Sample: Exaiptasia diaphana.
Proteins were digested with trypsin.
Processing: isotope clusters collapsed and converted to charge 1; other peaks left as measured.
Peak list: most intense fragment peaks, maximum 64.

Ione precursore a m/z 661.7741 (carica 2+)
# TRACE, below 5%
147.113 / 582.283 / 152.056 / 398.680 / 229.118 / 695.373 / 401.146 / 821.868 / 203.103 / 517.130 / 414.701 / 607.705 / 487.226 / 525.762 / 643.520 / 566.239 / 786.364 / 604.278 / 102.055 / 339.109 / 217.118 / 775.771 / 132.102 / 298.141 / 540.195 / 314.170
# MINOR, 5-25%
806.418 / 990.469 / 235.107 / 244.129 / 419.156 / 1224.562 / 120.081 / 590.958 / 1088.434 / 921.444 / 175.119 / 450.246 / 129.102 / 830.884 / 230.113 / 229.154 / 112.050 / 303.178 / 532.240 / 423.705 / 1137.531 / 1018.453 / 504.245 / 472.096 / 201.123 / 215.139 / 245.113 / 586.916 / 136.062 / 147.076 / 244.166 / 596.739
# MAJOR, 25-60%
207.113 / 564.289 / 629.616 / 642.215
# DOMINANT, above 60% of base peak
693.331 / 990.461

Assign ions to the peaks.
immonium E at 102.055, immonium F at 120.081, y1 at 175.119, int(DI-CO) at 201.123, a2 at 207.113, int(DI) at 229.118, b2 at 235.107, y2 at 303.178, b4-H3PO4 at 419.156, y3 at 450.246, int(IENF) at 504.245, b4 at 517.130, b5-H3PO4 at 532.240, y4 at 564.289, y5 at 693.331, y6 at 806.418, y7 at 921.444, y8-H3PO4 at 990.461, y8 at 1088.434, y9-H3PO4 at 1137.531

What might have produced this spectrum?
SFS[Phospho]DIENFQR
Certainty: near certain

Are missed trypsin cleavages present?
It has none.